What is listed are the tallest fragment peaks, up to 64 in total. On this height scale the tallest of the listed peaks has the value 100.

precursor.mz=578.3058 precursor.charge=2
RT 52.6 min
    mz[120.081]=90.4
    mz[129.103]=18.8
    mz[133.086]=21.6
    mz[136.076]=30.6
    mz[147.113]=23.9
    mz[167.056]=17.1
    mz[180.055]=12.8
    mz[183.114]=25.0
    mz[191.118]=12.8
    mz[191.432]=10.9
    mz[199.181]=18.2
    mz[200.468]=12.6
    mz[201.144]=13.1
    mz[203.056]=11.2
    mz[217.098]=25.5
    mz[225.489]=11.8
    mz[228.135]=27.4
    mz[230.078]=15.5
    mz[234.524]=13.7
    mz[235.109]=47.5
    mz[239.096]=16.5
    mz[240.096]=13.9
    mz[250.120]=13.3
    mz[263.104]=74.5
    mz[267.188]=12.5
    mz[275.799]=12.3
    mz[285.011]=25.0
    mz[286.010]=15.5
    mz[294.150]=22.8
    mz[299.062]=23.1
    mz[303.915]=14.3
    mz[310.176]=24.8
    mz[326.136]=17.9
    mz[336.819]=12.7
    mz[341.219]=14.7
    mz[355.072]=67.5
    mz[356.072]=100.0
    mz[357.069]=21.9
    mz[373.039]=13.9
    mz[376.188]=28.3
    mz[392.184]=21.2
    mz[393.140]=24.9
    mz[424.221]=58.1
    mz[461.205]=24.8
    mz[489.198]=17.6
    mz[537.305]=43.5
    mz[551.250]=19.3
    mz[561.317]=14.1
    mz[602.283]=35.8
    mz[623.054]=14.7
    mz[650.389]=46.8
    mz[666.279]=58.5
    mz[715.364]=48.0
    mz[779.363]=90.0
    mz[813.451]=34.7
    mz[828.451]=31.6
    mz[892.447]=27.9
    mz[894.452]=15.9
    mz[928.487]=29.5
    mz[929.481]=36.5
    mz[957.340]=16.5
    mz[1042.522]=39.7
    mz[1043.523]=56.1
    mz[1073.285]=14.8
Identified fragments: {"y1": 147.113, "y2": 310.176, "y3": 424.221, "y4": 537.305, "y5": 650.389, "y6": 813.451, "y7": 928.487, "y8": 1042.522, "b2": 228.135, "y1-H2O": 129.103, "b3-NH3": 326.136, "b4-NH3": 489.198, "b5-NH3": 602.283, "b6-NH3": 715.364, "int LIN": 341.219, "int DYL": 392.184, "int NDY": 393.140, "imm. Y": 136.076}
Sequence: INDYLINYK 0.99
Chemical formula: C54H82N12O16 | Error: -0.1 ppm | Explained intensity: 31% | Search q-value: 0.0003 | Organism: Plasmodium berghei | Order not fixed by the main ion series: none
Further peaks fit a co-eluting peptide: FDILDQEM[Oxidation]K, 2+, precursor 577.77. Ions: b2 263.104, y2 294.150, b3 376.188, y4 551.250, y5 666.279, y6 779.363, y7 892.447

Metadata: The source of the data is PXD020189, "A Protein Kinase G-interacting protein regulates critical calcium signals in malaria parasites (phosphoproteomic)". Sample source (organism): Plasmodium berghei ANKA. The peptides come from proteins digested with trypsin. The instrument in this experiment was Orbitrap Fusion Lumos.